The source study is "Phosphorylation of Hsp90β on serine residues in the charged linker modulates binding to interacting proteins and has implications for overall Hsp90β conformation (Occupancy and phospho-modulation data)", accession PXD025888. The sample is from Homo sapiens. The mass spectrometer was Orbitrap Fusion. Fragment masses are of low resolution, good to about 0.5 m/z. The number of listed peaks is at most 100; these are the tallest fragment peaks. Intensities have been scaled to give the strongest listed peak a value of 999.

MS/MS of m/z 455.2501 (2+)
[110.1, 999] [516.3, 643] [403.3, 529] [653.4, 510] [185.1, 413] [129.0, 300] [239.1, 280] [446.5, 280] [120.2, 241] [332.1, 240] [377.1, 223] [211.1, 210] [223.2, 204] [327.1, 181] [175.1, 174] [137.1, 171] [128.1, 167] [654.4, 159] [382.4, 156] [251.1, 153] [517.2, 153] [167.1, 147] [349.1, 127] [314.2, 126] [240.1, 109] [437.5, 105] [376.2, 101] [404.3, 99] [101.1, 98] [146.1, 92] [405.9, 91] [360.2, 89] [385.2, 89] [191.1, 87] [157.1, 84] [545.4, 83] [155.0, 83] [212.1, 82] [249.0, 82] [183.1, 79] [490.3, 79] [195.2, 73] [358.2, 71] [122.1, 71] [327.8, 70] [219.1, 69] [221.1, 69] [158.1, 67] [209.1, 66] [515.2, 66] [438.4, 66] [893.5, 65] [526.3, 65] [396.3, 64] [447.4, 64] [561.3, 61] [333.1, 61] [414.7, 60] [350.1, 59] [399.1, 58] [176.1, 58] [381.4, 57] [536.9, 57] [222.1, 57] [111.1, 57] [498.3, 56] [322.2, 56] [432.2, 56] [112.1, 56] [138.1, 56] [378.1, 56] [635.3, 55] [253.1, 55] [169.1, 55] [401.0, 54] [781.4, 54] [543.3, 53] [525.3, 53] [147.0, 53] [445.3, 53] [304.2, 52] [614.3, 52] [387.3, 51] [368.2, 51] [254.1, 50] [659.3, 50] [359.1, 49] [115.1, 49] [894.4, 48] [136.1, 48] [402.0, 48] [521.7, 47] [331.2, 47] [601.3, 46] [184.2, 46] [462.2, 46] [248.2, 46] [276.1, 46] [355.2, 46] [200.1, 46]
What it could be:
1) QQHLAFR(+10.01) (secure, 99%)
Formula: C34[13C]6H62N10[15N]4O10 | Backbone bonds with an ion: 6 of 6 | Protein's organism: Homo sapiens | Measured neutral mass: 908.486 Da | Residues whose order the peaks leave open: none
Peak annotations:
110.1	imm. H
516.3	y4
403.3	y3
653.4	y5
185.1	y1
239.1	b2-H2O
446.5	parent-H2O(2+)
120.2	imm. F
332.1	y2
377.1	b3-NH3
327.1	y5(2+)
654.4	y5+i
517.2	y4+i
167.1	y1-H2O
314.2	y2-H2O
376.2	b3-H2O
404.3	y3+i
101.1	a1
385.2	y3-H2O
490.3	b4-NH3
561.3	b5-NH3
378.1	b3-NH3+i
781.4	y6